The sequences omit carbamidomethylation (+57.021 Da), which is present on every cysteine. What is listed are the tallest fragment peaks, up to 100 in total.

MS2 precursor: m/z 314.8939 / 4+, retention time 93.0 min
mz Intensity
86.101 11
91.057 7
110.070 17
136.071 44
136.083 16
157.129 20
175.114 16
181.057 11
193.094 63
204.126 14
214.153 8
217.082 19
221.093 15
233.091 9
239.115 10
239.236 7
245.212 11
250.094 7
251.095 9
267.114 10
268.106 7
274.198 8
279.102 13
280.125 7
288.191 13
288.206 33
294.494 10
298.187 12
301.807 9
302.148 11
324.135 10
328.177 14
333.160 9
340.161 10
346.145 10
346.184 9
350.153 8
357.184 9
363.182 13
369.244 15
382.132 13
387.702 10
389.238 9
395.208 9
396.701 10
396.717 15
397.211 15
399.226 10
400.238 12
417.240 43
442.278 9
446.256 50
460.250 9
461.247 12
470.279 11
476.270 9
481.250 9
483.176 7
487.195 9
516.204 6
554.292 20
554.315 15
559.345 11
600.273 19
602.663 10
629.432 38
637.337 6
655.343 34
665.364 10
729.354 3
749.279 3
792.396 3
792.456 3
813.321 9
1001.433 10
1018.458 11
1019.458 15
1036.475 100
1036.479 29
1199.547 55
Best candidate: GYDEHTHELR (confidence 99%)
PTMs: none
Elemental formula: C53H77N17O19
Calculated mass: 1255.5582 Da
Mass error: -9.3 ppm
Matched intensity: 32%
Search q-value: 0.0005
Neutral mass: 1255.546 Da
Order taken from the database: D3-E4, L9-R10
Peak annotations:
ion	m/z
immonium H	110.070
a2	193.094
b2	221.093
y2	288.206
y5 2+	328.177
internal DEH	382.132
y6-H2O 2+	387.702
y3	417.240
y4	554.315
y9 2+	600.273
y5-H2O	637.337
y5	655.343
y6	792.396
y8-H2O	1018.458
y8-NH3	1019.458
y8	1036.479
y9	1199.547

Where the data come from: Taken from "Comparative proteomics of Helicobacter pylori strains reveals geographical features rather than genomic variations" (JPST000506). Recorded for this sample: organism: Helicobacter pylori. Digestion protease: trypsin.